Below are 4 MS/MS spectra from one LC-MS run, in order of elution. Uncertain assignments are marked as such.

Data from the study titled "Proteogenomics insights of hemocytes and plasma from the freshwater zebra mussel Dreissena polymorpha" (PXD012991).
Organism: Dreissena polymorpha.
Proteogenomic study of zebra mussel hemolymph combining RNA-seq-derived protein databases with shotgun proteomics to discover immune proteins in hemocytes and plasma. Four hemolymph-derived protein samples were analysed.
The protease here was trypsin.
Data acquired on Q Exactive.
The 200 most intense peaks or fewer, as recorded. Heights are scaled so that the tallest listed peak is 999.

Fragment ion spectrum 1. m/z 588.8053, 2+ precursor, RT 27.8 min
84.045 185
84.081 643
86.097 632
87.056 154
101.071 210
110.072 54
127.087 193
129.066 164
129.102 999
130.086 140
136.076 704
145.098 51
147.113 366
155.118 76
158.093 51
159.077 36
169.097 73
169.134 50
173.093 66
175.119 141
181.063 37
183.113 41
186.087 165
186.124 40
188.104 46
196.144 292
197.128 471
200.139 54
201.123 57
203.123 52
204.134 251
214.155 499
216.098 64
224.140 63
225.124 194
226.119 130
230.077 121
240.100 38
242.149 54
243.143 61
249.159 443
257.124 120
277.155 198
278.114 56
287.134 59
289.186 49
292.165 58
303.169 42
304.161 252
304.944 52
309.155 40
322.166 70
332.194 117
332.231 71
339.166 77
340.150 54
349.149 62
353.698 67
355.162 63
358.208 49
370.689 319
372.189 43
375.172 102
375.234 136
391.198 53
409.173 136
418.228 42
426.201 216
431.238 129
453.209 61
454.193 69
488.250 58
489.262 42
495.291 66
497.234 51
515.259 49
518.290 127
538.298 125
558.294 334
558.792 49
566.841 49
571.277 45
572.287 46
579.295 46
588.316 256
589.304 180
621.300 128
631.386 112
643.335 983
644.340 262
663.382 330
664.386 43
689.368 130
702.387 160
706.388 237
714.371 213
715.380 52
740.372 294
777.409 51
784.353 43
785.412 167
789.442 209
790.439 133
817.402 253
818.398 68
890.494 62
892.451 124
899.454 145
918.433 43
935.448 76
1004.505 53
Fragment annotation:
y1+ +K: 147.113
y2+ +G: 204.134
y3+ +K(carb): 375.234
y4+ +Y: 538.298
y6+ +PA: 706.388
y6++: 353.698
y8+ +DN: 935.448
b2+ +QI: 242.149
y1-H2O+: 129.102
y1-NH3+: 130.086
y2-H2O+: 186.124
y3-NH3+: 358.208
y6-NH3+: 689.368
y8-NH3+: 918.433
b2-H2O+: 224.140
b2-NH3+: 225.124
b3-H2O+: 339.166
b3-NH3+: 340.150
b4-H2O+: 453.209
b4-NH3+: 454.193
b6-H2O+: 621.300
a1+: 101.071
a2+: 214.155
Q-NH3 immonium: 84.045
K-NH3 immonium: 84.081
L/I immonium: 86.097
N immonium: 87.056
Y immonium: 136.076
Proposed peptide: QIDNPAYK(carb)GK, 90%
Mods: carbamylation on K8
Formula: C51H81N15O17
Matched intensity: 38%
Organism: Dreissena polymorpha
Order not shown by the fragments: Q1-I2, D3-N4, P5-A6

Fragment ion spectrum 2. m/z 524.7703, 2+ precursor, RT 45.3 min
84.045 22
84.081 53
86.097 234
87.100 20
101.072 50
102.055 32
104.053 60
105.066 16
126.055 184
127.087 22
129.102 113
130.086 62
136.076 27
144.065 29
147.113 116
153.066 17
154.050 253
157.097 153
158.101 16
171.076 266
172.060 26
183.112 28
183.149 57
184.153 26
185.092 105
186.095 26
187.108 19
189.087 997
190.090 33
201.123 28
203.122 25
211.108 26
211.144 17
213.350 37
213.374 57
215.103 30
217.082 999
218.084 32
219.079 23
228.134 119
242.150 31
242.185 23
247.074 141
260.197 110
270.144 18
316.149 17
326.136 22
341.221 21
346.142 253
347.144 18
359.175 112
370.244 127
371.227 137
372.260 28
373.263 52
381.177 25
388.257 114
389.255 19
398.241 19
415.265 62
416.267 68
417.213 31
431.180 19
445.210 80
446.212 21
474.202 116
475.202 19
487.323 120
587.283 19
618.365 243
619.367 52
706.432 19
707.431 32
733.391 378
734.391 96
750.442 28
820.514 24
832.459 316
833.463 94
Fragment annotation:
y1+ +K: 147.113
y2+ +I: 260.197
y3+ +Q: 388.257
y4+ +V: 487.323
y5+ +M: 618.365
y6+ +D: 733.391
y7+ +V: 832.459
b2+ +SE: 217.082
b3+ +V: 316.149
b4+ +D: 431.180
y1-H2O+: 129.102
y1-NH3+: 130.086
y2-H2O+: 242.185
y3-H2O+: 370.244
y3-NH3+: 371.227
a2+: 189.087
internal-VD-CO: 187.108
internal-VD: 215.103
internal-DM-CO: 219.079
internal-VQ: 228.134
internal-QI: 242.150
internal-DM: 247.074
internal-VQI: 341.221
internal-VDM: 346.142
internal-MVQ: 359.175
internal-VDMV: 445.210
internal-DMVQ: 474.202
E-H2O immonium: 84.045
K-NH3 immonium: 84.081
L/I immonium: 86.097
Q immonium: 101.072
E immonium: 102.055
M immonium: 104.053
L/I immonium isotope: 87.100
a2+ isotope: 190.090
b2+ isotope: 218.084
internal-VDM isotope: 347.144
internal-VDMV isotope: 446.212
internal-DMVQ isotope: 475.202
y5+ isotope: 619.367
y6+ isotope: 734.391
y7+ isotope: 833.463
Proposed peptide: SEVDMVQIK, 75%

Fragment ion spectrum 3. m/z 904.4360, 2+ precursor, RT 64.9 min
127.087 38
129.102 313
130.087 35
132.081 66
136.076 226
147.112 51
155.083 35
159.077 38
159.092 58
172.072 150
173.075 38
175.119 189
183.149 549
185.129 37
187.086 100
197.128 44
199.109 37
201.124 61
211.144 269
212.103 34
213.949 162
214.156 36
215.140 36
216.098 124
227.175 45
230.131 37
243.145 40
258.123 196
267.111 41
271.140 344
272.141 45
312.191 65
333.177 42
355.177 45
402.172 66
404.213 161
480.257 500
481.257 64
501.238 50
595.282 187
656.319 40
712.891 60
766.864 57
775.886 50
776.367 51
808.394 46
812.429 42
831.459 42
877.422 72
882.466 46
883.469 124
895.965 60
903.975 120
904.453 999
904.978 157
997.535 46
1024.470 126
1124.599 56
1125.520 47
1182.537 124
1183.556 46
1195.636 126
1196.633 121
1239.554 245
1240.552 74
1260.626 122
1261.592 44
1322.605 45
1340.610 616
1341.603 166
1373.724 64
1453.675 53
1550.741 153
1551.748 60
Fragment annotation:
y1+ +R: 175.119
y4+ +GFT: 480.257
y5+ +N(deam): 595.282
y7+ +NV: 808.394
y9+ +SE: 1024.470
y10+ +T: 1125.520
y11+ +G: 1182.537
y12+ +G: 1239.554
y13+ +T: 1340.610
y14+ +I: 1453.675
y15+ +P: 1550.741
b2+ +AW: 258.123
b3+ +P: 355.177
y13-H2O+: 1322.605
y15-H2O++: 766.864
a2+: 230.131
internal-TGG: 216.098
internal-PIT: 312.191
W immonium: 159.092
y4+ isotope: 481.257
y12+ isotope: 1240.552
y13+ isotope: 1341.603
y15+ isotope: 1551.748
Proposed peptide: AWPITGGTSENVN(deam)GFTR, 99%
Mods: deamidation on N13
Formula: C79H118N22O27
Matched intensity: 37%
Organism: Dreissena polymorpha
Order not shown by the fragments: A1-W2, S9-E10, N11-V12, G14-T16

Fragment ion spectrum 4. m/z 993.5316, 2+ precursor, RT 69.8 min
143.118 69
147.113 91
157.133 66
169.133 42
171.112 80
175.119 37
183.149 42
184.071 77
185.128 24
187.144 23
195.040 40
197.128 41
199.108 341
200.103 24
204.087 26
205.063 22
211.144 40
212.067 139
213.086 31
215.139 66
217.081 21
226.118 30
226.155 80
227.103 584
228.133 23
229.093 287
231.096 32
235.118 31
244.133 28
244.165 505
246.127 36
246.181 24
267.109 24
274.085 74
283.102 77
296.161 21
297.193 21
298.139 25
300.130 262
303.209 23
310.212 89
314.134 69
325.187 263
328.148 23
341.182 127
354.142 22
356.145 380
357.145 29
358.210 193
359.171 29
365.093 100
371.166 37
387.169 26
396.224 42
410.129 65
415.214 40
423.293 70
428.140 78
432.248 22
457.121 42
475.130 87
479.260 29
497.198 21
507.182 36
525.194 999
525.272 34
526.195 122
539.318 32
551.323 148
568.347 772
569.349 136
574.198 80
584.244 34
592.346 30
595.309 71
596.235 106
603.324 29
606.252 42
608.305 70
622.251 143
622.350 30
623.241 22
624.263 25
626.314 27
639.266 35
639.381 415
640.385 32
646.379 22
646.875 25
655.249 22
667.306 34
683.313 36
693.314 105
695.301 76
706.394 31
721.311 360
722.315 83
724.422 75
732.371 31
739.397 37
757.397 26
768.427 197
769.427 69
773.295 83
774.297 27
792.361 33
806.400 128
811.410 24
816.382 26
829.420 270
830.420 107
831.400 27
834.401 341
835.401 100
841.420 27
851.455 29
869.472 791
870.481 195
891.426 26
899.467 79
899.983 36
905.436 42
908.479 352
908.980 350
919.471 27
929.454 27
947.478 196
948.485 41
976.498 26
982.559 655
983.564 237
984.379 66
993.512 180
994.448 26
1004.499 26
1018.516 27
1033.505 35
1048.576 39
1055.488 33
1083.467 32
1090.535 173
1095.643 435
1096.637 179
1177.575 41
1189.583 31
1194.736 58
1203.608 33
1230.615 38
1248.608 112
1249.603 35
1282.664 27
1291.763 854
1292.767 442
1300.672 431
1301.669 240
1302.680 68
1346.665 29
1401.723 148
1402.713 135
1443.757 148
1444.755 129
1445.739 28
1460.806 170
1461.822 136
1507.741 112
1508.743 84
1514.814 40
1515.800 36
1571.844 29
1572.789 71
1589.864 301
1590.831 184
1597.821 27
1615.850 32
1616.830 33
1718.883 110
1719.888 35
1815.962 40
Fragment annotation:
y1+ +K: 147.113
y2+ +P: 244.165
y3+ +N: 358.210
y5+ +PL: 568.347
y6+ +A: 639.381
y7+ +E: 768.427
y8+ +T: 869.472
y9+ +L: 982.559
y10+ +L: 1095.643
y13+ +HT(fo)V: 1460.806
y14+ +E: 1589.864
y15+ +E: 1718.883
y16+ +P: 1815.962
y16++: 908.479
b2+ +VA: 171.112
b7+: 792.361
b8+ +V: 891.426
b9+ +L: 1004.499
y2-H2O+: 226.155
y3-NH3+: 341.182
y5-NH3+: 551.323
y6-NH3+: 622.350
y8-H2O+: 851.455
y10-H2O++: 539.318
y14-H2O+: 1571.844
y16-H2O++: 899.467
a2+: 143.118
internal-APE: 298.139
internal-PLN: 325.187
internal-PEE: 356.145
internal-APLN: 396.224
internal-HT(fo)VL: 479.260
internal-EEHT(fo): 525.194
internal-PEEHT(fo): 622.251
internal-EEHT(fo) isotope: 526.195
y5+ isotope: 569.349
y6+ isotope: 640.385
y7+ isotope: 769.427
y8+ isotope: 870.481
y16++ isotope: 908.980
y9+ isotope: 983.564
y10+ isotope: 1096.637
y15+ isotope: 1719.888
Proposed peptide: VAPEEHT(fo)VLLTEAPLNPK, 85%
Mods: formylation on T7
Formula: C89H144N22O29
Matched intensity: 45%
Organism: Dreissena polymorpha
Order not shown by the fragments: V1-A2, H6-T7, P14-L15